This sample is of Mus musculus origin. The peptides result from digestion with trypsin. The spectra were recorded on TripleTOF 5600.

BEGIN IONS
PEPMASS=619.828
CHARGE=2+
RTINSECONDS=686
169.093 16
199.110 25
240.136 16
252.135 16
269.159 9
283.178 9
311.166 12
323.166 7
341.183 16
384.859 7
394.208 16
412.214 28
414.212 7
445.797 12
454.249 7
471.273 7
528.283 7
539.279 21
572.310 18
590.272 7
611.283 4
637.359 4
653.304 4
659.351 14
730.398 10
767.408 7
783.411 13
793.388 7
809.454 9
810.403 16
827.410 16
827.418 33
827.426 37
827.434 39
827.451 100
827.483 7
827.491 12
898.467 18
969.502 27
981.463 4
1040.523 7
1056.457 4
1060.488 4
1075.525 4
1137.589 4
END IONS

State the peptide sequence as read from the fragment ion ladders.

The precursor is at m/z 619.828, its charge is 2+, and its neutral mass is 1237.641 Da.

y ions in order from the C-terminus, measured from water plus a proton (19.018):
y? 471.273: +452.255 = residues left unassigned
y? 572.310: +101.037 = T
y? 659.351: +87.041 = S
y? 730.398: +71.047 = A
y? 827.434: +97.036 = P
y? 898.467: +71.033 = A
y? 969.502: +71.035 = A
y? 1137.589: +168.087 = possibly A + P (order not shown)
Intact peptide (MH+) less the final y ion: 101.06 = T

b ladder from the N-terminus, baseline proton = 1.007:
b2 199.110: +198.103 = possibly P + T (order not shown)
b4 341.183: +142.073 = perhaps A + A
b5 412.214: +71.031 = A

b 199.110 plus y 1137.589 differs from the neutral mass plus two protons by 97.04 = P
b 199.110 plus y 969.502 differs from the neutral mass plus two protons by 71.04 = A

So far the sequence reads TPAAAPAST(452.255 Da), with masses in place of the unread parts.

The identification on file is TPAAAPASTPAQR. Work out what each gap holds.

The gap of 452.255 is PAQR, calculated 452.250.
The peptide's calculated mass is 1237.641 Da.

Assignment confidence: 0.99
Annotation: 827.43 y8, 412.21 b5, 969.50 y10, 199.11 b2, 572.31 y5, 898.47 y9, 252.14 b3-H2O, 341.18 b4, 394.21 b5-H2O, 810.40 y8-NH3, 659.35 y6, 730.40 y7, 454.25 y4-NH3, 471.27 y4, 323.17 b4-H2O, 1137.59 y12